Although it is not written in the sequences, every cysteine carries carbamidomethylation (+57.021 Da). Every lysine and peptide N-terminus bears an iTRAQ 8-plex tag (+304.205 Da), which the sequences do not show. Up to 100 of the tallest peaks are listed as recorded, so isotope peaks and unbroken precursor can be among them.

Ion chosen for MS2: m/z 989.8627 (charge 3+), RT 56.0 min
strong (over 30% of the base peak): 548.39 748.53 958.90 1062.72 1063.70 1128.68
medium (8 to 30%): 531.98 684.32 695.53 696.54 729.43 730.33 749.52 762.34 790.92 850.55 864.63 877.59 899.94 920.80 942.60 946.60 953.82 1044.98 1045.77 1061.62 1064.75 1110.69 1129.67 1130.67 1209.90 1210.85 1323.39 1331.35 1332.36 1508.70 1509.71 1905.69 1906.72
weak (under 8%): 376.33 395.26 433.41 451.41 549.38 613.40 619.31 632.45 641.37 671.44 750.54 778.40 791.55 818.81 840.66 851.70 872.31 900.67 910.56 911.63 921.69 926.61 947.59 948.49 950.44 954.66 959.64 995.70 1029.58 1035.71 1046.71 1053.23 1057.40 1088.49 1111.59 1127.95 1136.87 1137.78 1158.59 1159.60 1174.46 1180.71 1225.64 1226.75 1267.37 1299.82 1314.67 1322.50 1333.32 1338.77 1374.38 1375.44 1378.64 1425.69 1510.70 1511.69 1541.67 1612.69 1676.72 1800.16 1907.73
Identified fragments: y_1 = 451.41 | y_2 = 548.39 | y_3 = 695.53 | y_7 = 1062.72 | y_7(2+) = 531.98 | y_8 = 1225.64 | y_8(2+) = 613.40 | y_9 = 1338.77 | y_13(2+) = 920.80 | b_4 = 748.53 | b_6 = 942.60 | b_7 = 1029.58 | b_8 = 1128.68 | b_14(2+) = 953.82 | b_19(2+) = 1210.85 | y_1-H2O = 433.41 | y_19-H2O(2+) = 1209.90 | a_1 = 376.33 | b_8-H2O or y_17(2+) = 1110.69 | y_2 iso1 = 549.38 | y_3 iso1 = 696.54 | b_4 iso1 = 749.52 | y_7 iso1 = 1063.70 | b_8 iso1 = 1129.67 | y_8 iso1 = 1226.75
ID: VQTDPPSVP(+15.99)ICDLYPNGVFPK
Estimated probability: 65%
Alternatives: none of these, 35%
Neutral mass: 2966.566 Da

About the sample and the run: Sample origin: Rattus rattus. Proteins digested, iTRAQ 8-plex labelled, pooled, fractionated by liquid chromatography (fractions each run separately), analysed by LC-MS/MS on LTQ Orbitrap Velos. Conditions of this sample: material: INS-1E insulinoma cells; strain: INS-1E. Digest: trypsin. Fragment spectra were generated by CID and measured on LTQ Orbitrap Velos. The fragment scans are low resolution (about ±0.5 m/z).